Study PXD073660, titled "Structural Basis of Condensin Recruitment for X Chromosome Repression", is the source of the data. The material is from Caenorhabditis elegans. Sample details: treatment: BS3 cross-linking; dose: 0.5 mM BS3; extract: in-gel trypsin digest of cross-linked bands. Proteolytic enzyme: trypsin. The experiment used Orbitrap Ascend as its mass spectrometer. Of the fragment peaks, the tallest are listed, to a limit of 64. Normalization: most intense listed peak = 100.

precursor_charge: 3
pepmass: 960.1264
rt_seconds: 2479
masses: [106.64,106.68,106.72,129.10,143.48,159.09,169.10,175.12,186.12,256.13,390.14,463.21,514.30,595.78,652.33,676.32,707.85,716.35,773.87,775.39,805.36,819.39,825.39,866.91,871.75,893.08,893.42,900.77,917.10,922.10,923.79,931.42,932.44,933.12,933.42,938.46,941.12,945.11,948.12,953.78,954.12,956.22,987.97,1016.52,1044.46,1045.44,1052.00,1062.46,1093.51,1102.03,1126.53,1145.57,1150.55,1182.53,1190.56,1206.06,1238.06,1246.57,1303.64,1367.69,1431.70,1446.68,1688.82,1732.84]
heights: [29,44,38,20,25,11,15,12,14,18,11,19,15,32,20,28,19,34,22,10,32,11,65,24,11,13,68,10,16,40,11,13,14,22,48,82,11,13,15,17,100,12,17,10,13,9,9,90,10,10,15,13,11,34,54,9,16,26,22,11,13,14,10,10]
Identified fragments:
175.12 → y1
463.21 → y3
676.32 → y5
805.36 → y6
933.42 → y7
1062.46 → y8
1190.56 → y9
595.78 → y9(2+)
1303.64 → y10
652.33 → y10(2+)
1431.70 → y11
716.35 → y11(2+)
773.87 → y12(2+)
866.91 → y13(2+)
931.42 → y14(2+)
987.97 → y15(2+)
1052.00 → y16(2+)
1182.53 → y18(2+)
1246.57 → y19(2+)
893.42 → y20(3+)
1102.03 → b17(2+)
1044.46 → y8-H2O
1045.44 → y8-NH3
707.85 → y11-NH3(2+)
1150.55 → y18-CH4SO(2+)
1238.06 → y19-NH3(2+)
1093.51 → b17-NH3(2+)
954.12 → precursor-H2O(3+)
390.14 → internal-QNM(+15.99)
159.09 → imm(W)
Potential peptides:
1) ISK(+58.01)QNM(+15.99)QLEWDQLKEQENVC(+57.02)QR	40%
2) something else	60%
Neutral mass: 2877.357 Da